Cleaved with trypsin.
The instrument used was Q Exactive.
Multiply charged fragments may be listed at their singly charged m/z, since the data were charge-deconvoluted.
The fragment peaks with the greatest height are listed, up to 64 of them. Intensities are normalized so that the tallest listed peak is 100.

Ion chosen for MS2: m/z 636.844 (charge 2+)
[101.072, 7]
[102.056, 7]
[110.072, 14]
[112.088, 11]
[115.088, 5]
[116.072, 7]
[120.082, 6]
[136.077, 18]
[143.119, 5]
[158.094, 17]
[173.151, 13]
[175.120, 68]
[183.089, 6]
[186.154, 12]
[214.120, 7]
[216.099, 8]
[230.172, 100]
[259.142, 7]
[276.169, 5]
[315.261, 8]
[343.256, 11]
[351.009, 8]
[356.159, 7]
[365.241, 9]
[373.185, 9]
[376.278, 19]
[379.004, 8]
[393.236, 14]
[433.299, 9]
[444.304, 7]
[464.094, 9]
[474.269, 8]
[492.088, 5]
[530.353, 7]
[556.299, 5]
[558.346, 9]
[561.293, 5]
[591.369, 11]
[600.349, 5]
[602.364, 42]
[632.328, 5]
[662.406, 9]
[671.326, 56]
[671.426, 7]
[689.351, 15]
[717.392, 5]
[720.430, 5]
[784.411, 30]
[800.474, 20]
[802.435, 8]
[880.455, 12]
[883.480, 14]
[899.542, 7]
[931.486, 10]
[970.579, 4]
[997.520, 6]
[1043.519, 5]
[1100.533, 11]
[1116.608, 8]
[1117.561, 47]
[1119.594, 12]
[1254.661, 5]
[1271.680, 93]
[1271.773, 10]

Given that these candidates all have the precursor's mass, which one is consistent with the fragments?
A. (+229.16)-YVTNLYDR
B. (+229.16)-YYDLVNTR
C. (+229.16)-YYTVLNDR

Selected: B, (+229.16)-YYDLVNTR. In terms of matched b and y ions, the counts are 3 for A, 11 for B and 6 for C.

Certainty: 99%
Matched peaks: [(112.09, "imm R-NH3"), (136.08, "imm Y"), (158.09, "y1-NH3+"), (175.12, "y1+"), (230.17, "tag ion"), (259.14, "y2-NH3+"), (276.17, "y2+"), (365.24, "a1+"), (373.19, "y3-NH3+"), (393.24, "b1+"), (556.30, "b2+"), (602.36, "y5+"), (671.33, "b3+"), (717.39, "y6+"), (784.41, "b4+"), (880.46, "y7+"), (883.48, "b5+"), (997.52, "b6+")]